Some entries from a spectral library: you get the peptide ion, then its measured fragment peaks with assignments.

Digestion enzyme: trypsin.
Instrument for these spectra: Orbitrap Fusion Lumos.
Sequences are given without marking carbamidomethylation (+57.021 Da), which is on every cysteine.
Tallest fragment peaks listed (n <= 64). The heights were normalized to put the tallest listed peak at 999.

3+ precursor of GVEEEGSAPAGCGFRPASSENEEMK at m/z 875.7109
102.05	98	E immonium
104.05	21	M immonium
105.53	20	?
129.10	486	a2
130.09	41	y1-NH3
139.07	24	?
141.10	29	internal AP-CO
147.11	120	y1
148.15	47	?
157.10	210	b2
169.10	57	internal AP
170.03	24	?
187.07	41	internal EG
200.73	32	?
213.09	47	?
231.10	63	internal EE-CO
240.96	27	?
241.08	148	internal EE-H2O
242.57	27	?
244.09	36	internal EN
256.09	36	?
259.09	129	internal EE
278.15	220	y2
286.14	63	b3
308.86	30	?
327.13	36	?
355.61	32	?
367.13	54	?
369.17	38	?
370.12	42	?
373.13	32	internal ENE
389.18	62	y3-H2O
397.17	38	b4-H2O
407.19	63	y3
411.25	37	?
415.18	42	b4
427.15	33	?
478.28	30	?
536.23	41	y4
650.29	63	y5
666.29	40	?
692.76	36	?
730.81	69	?
849.86	70	y15²⁺
925.41	54	y17-NH3²⁺
925.90	63	?
929.66	42	?
969.44	83	y18²⁺
1013.41	51	?
1042.46	107	?
1121.46	53	y10
1304.55	39	?
1432.62	56	?
1460.64	40	?
1589.66	129	?
1866.81	999	y17
1901.35	37	?
1938.86	144	?
2081.92	214	y20
2210.93	140	y21
Probability correct: 99%

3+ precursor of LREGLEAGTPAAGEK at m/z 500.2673
101.07	20	?
102.05	35	E immonium
110.07	78	?
112.09	26	R-NH3 immonium
115.09	17	?
129.10	52	y1-H2O
130.09	32	y1-NH3
147.11	53	y1
157.07	24	?
158.09	45	?
175.12	304	?
185.16	72	?
200.10	31	?
212.10	21	?
213.16	70	?
229.13	18	?
238.08	21	?
239.11	27	?
240.13	21	?
242.15	21	?
254.13	27	?
255.11	98	?
258.14	42	y2-H2O
272.13	323	?
276.15	17	y2
289.16	41	?
327.20	36	?
333.18	25	y3
354.17	28	?
359.24	17	?
371.20	36	?
384.15	22	?
404.21	47	y4
456.25	25	b4
466.28	36	?
467.26	25	?
470.27	25	?
475.25	42	y5
481.24	32	?
483.31	24	?
484.29	184	?
487.30	29	?
491.76	31	?
541.34	78	a5
569.34	59	b5
572.30	156	y6
594.27	18	?
600.38	36	?
612.27	27	?
642.32	34	?
670.39	37	a6
685.36	21	?
698.38	104	b6
712.36	21	y8-H2O
712.37	23	?
713.36	74	?
729.42	59	?
798.44	50	a8
826.44	88	b8
863.45	17	?
868.50	42	?
885.52	340	?
983.52	101	?
999.55	999	?
Probability correct: 99%